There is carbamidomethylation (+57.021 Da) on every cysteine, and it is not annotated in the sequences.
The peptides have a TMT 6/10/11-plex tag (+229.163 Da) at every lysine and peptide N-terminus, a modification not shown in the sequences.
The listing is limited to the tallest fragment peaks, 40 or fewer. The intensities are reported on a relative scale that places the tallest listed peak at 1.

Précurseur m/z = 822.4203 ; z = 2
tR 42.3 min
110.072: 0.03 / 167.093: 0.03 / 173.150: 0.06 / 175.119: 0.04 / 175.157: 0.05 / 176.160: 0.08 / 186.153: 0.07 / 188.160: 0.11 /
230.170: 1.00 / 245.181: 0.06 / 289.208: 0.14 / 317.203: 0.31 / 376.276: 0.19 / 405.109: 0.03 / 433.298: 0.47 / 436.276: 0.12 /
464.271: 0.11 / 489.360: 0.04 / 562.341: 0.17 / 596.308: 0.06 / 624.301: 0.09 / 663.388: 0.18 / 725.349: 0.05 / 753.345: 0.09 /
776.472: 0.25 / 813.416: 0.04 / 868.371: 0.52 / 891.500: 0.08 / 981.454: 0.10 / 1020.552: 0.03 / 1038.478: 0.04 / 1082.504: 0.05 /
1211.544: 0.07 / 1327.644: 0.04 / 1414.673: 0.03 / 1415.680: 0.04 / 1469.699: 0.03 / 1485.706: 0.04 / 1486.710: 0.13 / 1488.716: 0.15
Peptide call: SFCEDLTEGK [99%]
PTMs: only the fixed ones | Formula: C65[13C]8H116N14[15N]2O24S | Monoisotopic mass: 1642.8278 Da | Explained intensity: 80% | Backbone bonds with an ion: 9 of 9 | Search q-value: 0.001 | Source protein: Geranylgeranyl pyrophosphate synthase (Ggps1, Q9WTN0) | Residues: 203-212
Annotated peaks: tag ion 230.17; b5 868.37; y2 433.30; b1 317.20; y5 776.47; y1 376.28; y4 663.39; y3 562.34; a1 289.21; a2 436.28; b2 464.27; b6 981.45; b3 624.30; b4 753.35; y6 891.50; b8 1211.54; a3 596.31; a4 725.35; b7 1082.50; p-H2O 2+ 813.42; y9 1327.64; y7 1020.55; CED internal 405.11

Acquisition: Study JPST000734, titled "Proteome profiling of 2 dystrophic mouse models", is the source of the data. The sample analysed here came from Mus musculus. Recorded for this sample: strain: C57BL/6 background; material: tibialis anterior muscle; health: mixed: healthy and Duchenne muscular dystrophy models; multiplexed genotypes: wild type, mdx, mdx52 (3 mice each); fraction: IEF fraction 26. Proteolysis: trypsin. Measured on Q Exactive (HCD).